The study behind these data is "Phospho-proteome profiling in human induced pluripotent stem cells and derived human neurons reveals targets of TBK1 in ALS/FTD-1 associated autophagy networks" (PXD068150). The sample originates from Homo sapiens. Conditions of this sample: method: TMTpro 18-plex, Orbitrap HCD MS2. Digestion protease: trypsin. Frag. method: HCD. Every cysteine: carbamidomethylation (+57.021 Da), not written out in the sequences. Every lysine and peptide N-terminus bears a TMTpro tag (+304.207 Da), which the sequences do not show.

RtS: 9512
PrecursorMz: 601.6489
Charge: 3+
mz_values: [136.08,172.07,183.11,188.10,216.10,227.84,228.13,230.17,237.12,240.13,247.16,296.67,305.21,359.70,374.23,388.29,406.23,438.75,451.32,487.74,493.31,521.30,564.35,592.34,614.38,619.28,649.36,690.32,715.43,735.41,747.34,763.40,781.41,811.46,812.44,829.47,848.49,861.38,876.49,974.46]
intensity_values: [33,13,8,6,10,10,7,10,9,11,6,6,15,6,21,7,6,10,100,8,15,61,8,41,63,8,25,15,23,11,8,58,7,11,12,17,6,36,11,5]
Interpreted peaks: 451.32 y1; 614.38 y2; 715.43 y3; 829.47 y4; 619.28 b2; 690.32 b3; 747.34 b4; 861.38 b5; 974.46 b6; 811.46 y4-H2O; 812.44 y4-NH3; 406.23 y4-H2O++; 521.30 b2-H3PO4; 592.34 b3-H3PO4; 649.36 b4-H3PO4; 763.40 b5-H3PO4; 876.49 b6-H3PO4; 172.07 int. GN; 188.10 int. NT-CO; 216.10 int. NT; 228.13 int. NL; 136.08 Imm-Y; 305.21 tag ion
Leading candidate: S[Phospho]FAGNLNTYK [high]
Modifications: phosphorylation on S1 | Molecular formula: C66[13C]14H126N15[15N]4O25P | Backbone bonds with an ion: 8 of 9 | Source protein: ATP-dependent 6-phosphofructokinase, platelet type (PFKP, Q01813) | Position in protein: 386-395